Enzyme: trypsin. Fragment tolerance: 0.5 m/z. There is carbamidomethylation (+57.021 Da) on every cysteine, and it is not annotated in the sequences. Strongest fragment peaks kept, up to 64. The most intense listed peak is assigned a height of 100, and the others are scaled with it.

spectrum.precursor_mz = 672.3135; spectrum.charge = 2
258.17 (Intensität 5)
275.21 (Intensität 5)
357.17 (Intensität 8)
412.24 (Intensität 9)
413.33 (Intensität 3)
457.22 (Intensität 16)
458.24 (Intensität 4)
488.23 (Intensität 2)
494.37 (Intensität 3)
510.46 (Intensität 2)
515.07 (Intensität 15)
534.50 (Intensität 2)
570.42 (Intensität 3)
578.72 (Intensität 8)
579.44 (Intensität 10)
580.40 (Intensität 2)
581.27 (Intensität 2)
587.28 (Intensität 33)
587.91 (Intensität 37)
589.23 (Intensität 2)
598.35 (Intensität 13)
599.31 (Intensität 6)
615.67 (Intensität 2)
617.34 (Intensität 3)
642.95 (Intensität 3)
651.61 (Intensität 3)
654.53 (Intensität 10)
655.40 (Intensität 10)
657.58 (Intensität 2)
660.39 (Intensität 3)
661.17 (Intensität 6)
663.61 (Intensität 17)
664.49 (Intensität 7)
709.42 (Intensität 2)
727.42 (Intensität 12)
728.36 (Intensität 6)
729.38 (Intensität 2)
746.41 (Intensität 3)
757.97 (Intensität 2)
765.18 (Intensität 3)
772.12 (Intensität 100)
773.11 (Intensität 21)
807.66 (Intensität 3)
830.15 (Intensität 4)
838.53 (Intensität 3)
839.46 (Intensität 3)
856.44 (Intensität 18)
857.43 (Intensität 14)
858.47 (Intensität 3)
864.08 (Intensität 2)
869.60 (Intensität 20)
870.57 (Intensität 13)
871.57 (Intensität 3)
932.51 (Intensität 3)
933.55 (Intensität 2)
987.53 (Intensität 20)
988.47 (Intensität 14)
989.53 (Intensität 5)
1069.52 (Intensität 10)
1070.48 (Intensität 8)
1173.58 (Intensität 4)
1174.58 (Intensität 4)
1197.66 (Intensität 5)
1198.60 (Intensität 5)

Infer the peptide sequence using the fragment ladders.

Given a precursor m/z of 672.3135 and a charge of 2+, the neutral mass equals 1342.612 Da.

y series read C-terminus first; origin at water plus a proton (19.018):
y2 275.21: +256.19 = maybe K/Q + K/Q
y3 412.24: +137.03 = H
y4 598.35: +186.11 = W
y5 727.42: +129.07 = E
y6 856.44: +129.02 = E
y7 987.53: +131.09 = M
y8 1173.58: +186.05 = W
Mass difference, last y ion to MH+: 170.04 = a gap that could be A + V, or G + L/I

We read the b series from the N-terminus, starting from a proton (1.007):
b? 357.17: +356.16 = residues not identified by this step
b? 488.23: +131.06 = M
b? 617.34: +129.11 = E
b? 746.41: +129.07 = E
b? 932.51: +186.10 = W
b? 1069.52: +137.01 = H
b? 1197.66: +128.14 = K/Q
The gap from the last b ion to the whole peptide (MH+, less water) is 127.95, which corresponds to K/Q

Putting the steps together: <gap 170.04>WMEEWH(K/Q)(K/Q). This is not a full sequence.

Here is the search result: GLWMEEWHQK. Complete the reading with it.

Gap 170.04 -> GL (170.106)
Calculated mass 1342.613 Da; observed 1342.612 Da.

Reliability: 0.99
Identified fragments:
258.17 y2-NH3
275.21 y2
357.17 b3
412.24 y3
413.33 y3 13C
488.23 b4
494.37 y7^2
587.28 y8^2
598.35 y4
617.34 b5
663.61 parent-H2O^2
709.42 y5-H2O
727.42 y5
746.41 b6
839.46 y6-NH3
856.44 y6
932.51 b7
987.53 y7
988.47 y7 13C
1069.52 b8
1070.48 b8 13C
1173.58 y8
1174.58 y8 13C
1197.66 b9